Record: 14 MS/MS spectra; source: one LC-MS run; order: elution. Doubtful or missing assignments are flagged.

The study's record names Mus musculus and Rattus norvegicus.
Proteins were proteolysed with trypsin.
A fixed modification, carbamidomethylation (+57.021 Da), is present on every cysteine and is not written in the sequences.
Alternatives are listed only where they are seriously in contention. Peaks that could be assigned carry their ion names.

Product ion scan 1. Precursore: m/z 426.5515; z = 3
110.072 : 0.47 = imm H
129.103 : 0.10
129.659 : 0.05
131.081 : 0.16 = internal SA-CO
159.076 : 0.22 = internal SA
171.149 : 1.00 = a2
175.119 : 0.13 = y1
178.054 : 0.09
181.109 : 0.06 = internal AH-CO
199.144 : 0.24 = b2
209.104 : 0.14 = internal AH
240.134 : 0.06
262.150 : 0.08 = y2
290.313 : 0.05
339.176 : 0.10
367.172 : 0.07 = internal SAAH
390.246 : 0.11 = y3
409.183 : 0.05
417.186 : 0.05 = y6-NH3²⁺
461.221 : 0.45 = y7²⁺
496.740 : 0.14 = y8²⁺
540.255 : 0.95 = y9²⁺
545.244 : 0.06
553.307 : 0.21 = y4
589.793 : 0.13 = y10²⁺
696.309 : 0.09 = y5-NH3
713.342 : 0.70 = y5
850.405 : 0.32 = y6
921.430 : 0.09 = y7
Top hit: VVSAAHCYKSR, confident, 99%
Molecular formula: C54H88N18O16S
Explained intensity: 91%
Bonds covered: 10 of 10
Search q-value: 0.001

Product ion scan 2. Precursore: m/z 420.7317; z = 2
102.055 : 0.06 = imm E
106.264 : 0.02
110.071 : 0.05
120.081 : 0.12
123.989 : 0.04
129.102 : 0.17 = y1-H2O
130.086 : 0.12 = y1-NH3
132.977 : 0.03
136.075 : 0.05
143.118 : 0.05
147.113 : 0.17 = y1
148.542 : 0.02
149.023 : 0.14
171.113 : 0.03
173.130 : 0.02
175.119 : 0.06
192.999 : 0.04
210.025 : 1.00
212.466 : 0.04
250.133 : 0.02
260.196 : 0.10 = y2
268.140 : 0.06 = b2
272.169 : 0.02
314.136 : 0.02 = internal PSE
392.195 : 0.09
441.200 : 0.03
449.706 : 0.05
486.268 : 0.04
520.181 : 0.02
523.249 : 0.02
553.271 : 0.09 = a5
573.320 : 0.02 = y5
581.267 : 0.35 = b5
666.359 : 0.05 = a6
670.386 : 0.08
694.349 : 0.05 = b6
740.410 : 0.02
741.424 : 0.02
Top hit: Q(-nh3)RPSEIK, tentative, 40% or something else, tentative, 60%

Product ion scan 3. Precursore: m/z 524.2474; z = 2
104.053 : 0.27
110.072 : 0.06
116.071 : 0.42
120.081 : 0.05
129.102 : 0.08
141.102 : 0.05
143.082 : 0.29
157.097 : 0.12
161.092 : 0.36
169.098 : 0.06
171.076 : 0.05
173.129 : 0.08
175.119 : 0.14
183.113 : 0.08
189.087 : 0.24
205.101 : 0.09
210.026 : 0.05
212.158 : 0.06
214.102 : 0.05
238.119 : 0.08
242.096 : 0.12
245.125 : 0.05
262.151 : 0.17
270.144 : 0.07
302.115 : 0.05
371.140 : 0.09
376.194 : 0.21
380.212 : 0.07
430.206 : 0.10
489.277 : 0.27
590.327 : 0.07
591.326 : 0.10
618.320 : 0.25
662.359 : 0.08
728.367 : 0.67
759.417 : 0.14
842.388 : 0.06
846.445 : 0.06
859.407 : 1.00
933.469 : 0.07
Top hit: none found

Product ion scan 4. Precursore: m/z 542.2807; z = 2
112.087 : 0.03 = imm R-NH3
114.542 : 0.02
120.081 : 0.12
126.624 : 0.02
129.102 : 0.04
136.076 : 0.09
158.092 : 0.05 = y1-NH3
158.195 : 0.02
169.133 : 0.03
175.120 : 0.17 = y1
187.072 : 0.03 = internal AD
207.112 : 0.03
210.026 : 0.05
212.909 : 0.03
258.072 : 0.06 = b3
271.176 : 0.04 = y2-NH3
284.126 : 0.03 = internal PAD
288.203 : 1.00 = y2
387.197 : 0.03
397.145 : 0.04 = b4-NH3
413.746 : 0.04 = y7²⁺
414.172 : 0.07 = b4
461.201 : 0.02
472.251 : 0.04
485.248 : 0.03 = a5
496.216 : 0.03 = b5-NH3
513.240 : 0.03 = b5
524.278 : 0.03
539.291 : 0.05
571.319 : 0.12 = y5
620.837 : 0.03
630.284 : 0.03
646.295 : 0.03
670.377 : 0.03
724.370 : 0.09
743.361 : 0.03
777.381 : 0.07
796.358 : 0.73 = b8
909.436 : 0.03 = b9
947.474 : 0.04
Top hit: (fo)-GGDRVPADLR, fairly confident, 85% or something else, doubtful, 15%
Molecular formula: C44H74N16O16
Explained intensity: 72%
Bonds covered: 5 of 9
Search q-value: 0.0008

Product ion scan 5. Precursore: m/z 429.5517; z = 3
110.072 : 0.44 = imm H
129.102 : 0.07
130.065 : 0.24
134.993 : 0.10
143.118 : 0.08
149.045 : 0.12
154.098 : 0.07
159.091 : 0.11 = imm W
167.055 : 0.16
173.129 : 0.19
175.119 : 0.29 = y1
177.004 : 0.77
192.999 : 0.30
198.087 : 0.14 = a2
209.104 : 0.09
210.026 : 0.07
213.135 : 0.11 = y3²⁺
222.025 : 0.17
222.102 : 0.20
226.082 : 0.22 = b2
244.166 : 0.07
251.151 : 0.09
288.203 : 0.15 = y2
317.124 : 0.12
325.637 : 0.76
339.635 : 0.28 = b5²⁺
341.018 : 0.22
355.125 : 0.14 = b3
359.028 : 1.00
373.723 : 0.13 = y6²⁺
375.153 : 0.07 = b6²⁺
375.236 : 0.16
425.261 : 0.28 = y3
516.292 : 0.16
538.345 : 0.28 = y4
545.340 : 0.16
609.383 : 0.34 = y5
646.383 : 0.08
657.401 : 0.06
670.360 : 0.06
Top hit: QD(-h2o)EWHALHLR, leaning, 65% or QDE(-h2o)WHALHLR, doubtful, 20%
Localization is not certain.

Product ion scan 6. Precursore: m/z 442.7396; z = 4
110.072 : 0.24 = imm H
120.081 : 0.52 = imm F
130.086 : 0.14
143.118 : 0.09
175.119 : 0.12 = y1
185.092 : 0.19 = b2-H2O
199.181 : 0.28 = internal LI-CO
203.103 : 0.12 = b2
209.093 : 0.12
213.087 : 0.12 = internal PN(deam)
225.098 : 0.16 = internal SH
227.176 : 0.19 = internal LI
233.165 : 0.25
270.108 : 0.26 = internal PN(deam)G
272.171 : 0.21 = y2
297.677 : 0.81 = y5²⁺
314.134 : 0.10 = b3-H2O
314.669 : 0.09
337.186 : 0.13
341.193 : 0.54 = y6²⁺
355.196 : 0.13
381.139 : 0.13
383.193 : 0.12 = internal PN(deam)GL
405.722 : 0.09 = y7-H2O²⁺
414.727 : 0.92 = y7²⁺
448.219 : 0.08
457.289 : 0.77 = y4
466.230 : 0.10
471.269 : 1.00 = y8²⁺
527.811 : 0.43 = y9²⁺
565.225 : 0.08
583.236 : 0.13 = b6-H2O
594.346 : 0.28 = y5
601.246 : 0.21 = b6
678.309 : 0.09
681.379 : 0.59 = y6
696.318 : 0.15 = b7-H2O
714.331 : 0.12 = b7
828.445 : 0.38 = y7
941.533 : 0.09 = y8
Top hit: TTEPN(deam)GLILFSHGKPR, fairly confident, 95%
Molecular formula: C79H126N22O24
Explained intensity: 86%
Bonds covered: 10 of 15
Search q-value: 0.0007

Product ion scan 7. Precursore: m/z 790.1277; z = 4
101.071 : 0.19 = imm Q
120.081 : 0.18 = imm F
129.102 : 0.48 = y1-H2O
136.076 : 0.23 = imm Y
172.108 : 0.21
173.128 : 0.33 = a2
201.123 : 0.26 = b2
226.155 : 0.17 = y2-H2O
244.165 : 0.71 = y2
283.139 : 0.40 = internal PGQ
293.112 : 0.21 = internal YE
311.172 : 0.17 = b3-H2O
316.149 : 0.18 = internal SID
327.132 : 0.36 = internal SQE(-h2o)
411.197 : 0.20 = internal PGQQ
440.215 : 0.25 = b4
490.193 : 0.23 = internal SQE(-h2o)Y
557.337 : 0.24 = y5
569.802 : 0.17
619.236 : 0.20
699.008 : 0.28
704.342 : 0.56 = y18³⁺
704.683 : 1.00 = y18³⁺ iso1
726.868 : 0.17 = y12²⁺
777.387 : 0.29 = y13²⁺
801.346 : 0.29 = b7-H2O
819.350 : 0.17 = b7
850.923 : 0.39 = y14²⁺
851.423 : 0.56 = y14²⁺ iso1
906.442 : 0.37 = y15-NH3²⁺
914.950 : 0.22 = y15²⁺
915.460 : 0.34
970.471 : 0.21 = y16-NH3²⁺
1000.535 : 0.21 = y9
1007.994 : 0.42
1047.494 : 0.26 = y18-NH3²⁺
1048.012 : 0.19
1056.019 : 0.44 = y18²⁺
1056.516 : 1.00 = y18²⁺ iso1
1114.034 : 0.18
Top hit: LSQE(-h2o)YESIDPGQQFTWEHSNLEANKPK, doubtful, 20% or LSQEYE(-h2o)SIDPGQQFTWEHSNLEANKPK, doubtful, 5% or LSQEYESID(-h2o)PGQQFTWEHSNLEANKPK, doubtful, 5% or LSQEYES(-h2o)IDPGQQFTWEHSNLEANKPK, doubtful, 5% or something else, leaning, 65%
Localization is not certain.

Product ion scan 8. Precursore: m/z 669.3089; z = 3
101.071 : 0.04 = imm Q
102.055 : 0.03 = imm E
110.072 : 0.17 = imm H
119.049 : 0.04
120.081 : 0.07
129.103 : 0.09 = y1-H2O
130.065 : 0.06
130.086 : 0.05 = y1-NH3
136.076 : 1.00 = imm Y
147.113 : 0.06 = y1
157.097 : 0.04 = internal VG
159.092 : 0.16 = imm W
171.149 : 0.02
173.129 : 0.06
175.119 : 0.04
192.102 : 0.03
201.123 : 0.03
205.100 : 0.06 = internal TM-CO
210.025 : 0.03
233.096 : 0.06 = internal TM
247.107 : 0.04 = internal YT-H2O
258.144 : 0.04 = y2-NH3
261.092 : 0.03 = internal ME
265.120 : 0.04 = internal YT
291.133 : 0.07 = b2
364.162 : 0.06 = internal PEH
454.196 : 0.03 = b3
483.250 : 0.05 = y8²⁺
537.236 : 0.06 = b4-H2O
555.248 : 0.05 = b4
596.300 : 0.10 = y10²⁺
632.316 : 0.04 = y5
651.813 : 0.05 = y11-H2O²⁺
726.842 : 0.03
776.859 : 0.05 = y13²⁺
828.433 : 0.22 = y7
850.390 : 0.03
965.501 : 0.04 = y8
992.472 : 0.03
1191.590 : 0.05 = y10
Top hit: (fo)-VYYTMEPEHPVGNWQK, fairly confident, 85% or something else, doubtful, 15%
Molecular formula: C92H128N22O27S
Explained intensity: 86%
Bonds covered: 8 of 15
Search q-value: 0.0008

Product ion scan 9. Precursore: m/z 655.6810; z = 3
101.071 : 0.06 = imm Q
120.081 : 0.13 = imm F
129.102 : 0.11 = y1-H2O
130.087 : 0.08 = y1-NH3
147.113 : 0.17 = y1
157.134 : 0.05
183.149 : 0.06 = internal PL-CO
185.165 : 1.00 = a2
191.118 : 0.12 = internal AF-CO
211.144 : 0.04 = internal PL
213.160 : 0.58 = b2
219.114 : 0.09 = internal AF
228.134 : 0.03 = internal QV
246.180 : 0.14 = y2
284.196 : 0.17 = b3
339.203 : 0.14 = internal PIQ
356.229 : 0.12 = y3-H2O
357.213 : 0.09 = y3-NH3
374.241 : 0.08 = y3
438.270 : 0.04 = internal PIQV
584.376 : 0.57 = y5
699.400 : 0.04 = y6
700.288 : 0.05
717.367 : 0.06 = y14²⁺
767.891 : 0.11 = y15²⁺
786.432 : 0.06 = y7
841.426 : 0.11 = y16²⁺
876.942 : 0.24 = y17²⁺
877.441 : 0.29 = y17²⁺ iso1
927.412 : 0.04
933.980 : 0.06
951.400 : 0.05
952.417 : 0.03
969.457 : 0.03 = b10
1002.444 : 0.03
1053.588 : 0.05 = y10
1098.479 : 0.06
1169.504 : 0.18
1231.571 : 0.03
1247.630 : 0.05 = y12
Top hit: VLAFTSVGDGPLSDPIQVK with a sodium ion in place of a proton (+21.982 Da) (unlocalised), fairly confident, 90%

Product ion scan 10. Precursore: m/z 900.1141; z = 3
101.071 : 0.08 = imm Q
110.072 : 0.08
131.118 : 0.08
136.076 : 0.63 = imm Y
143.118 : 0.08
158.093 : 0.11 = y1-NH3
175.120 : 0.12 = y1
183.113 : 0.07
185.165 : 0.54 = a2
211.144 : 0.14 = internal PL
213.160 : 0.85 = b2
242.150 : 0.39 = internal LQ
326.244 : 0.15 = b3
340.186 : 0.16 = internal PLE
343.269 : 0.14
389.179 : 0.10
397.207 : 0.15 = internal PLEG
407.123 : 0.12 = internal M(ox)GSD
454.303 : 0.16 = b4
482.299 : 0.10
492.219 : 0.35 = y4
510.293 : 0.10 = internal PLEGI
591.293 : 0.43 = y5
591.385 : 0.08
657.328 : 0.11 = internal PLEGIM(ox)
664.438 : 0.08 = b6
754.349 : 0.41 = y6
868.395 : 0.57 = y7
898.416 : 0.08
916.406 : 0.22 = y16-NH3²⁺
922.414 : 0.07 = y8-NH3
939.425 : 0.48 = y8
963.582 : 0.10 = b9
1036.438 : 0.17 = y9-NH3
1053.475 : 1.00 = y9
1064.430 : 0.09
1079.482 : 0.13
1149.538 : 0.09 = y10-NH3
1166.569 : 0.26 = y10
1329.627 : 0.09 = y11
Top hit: VILQPLEGIM(ox)GSDYINANYVD(-h2o)GYR, fairly confident, 85% or something else, doubtful, 15%
Molecular formula: C121H184N30O38S
Explained intensity: 89%
Bonds covered: 14 of 23
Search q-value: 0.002

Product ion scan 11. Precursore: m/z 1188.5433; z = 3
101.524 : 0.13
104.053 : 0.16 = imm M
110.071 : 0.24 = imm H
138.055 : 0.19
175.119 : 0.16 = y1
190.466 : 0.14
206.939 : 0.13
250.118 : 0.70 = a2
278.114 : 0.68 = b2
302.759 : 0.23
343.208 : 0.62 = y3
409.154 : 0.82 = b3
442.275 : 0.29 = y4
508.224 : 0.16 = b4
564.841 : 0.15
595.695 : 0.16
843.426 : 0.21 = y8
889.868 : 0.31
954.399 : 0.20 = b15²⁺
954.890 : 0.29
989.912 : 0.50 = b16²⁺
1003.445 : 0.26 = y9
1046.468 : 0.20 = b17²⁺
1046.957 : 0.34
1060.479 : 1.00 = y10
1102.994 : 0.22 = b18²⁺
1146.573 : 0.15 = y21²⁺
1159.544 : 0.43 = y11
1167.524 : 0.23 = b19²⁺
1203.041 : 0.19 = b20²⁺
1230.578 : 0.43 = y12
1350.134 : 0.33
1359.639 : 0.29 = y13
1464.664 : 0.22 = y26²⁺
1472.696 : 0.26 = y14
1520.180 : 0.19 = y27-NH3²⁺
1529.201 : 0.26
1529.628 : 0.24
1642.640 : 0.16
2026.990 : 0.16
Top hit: NYMVQTEDQYSFIHEALLEAVGCGNTEVPAR + a sodium ion in place of a proton (+21.982 Da) (site open), fairly confident, 90%

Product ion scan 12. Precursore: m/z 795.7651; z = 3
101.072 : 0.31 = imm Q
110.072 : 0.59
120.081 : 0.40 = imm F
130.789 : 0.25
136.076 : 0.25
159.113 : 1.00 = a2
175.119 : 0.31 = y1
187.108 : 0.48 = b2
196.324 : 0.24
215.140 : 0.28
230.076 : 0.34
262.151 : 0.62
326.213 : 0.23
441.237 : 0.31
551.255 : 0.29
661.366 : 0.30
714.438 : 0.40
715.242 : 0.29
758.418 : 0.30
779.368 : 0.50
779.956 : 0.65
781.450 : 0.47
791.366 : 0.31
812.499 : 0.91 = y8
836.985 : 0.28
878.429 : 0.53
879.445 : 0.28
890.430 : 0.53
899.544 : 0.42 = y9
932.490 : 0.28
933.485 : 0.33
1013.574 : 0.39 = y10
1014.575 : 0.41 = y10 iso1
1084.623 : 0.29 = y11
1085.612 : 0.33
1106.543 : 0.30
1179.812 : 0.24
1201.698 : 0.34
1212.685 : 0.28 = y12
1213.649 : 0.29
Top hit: SVDN(deam)GIFVQLVQANSPASLVGLR, tentative, 55% or SVDNGIFVQLVQ(deam)ANSPASLVGLR, doubtful, 15% or SVDNGIFVQ(deam)LVQANSPASLVGLR, doubtful, 10% or something else, doubtful, 20%
Localization is not certain.

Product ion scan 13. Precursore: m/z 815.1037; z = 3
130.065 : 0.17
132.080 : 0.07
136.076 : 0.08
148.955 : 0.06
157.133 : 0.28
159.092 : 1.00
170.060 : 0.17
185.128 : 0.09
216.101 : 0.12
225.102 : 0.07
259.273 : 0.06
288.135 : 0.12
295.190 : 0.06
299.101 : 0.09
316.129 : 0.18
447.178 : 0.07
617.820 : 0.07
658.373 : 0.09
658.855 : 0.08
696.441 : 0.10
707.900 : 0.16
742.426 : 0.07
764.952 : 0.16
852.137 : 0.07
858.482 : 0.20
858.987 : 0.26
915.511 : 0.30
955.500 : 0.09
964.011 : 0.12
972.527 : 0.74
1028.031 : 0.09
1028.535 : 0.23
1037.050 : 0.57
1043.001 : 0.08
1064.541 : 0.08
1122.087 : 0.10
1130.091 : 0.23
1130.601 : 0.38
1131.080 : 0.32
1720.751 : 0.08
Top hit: unassigned

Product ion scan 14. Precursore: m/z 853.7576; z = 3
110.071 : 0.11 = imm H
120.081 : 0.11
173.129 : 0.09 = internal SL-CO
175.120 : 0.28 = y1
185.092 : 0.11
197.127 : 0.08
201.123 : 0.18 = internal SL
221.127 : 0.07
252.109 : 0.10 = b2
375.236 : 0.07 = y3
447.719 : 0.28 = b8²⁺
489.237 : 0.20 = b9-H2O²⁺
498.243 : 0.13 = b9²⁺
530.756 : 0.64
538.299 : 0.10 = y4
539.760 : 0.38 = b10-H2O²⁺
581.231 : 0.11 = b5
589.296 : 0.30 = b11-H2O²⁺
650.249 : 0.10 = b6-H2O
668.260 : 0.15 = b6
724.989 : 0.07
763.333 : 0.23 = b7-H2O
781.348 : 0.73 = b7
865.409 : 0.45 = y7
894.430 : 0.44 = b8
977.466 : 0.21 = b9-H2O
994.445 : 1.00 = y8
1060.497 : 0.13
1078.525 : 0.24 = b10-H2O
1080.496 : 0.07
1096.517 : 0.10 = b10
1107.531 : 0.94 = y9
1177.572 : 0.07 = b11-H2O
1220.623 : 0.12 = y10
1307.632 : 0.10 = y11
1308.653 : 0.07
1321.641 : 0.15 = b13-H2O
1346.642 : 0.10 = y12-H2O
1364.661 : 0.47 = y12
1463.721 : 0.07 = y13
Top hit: HNVDDSLLTTVGSLLED(-h2o)ETYTVR, tentative, 40% or HNVDDSLLTTVGSLLEDET(-h2o)YTVR, doubtful, 25% or HNVDDSLLTTVGSLLEDE(-h2o)TYTVR, doubtful, 20%
Localization is not certain.